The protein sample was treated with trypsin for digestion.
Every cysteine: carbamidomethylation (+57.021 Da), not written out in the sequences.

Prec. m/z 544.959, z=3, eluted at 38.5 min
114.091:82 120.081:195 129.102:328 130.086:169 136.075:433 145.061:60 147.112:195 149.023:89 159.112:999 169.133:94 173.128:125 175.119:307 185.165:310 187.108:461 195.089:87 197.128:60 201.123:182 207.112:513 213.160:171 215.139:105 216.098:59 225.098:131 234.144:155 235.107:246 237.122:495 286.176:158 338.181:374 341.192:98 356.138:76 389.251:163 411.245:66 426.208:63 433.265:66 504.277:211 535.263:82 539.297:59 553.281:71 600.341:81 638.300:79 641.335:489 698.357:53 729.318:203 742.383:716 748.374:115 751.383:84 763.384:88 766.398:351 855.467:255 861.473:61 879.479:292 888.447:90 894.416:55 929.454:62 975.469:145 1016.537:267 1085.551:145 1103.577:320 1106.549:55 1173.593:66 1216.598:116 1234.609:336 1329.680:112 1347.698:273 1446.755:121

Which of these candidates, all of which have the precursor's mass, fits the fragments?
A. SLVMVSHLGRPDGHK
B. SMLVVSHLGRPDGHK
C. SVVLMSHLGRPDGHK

C = SVVLMSHLGRPDGHK. Matched b and y ions per candidate: 8 for A, 7 for B and 12 for C.

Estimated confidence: firm, 99%
Assigned peaks: 129.102 = y1-H2O, 130.086 = y1-NH3, 147.112 = y1, 159.112 = a2, 187.108 = b2, 286.176 = b3, 338.181 = internal SHL, 341.192 = y3, 356.138 = internal MSH, 426.208 = internal GRPD, 535.263 = y5-H2O, 553.281 = y5, 748.374 = y7-H2O, 766.398 = y7, 861.473 = y8-H2O, 879.479 = y8, 1016.537 = y9, 1085.551 = y10-H2O, 1103.577 = y10, 1216.598 = y11-H2O, 1234.609 = y11, 1329.680 = y12-H2O, 1347.698 = y12, 1446.755 = y13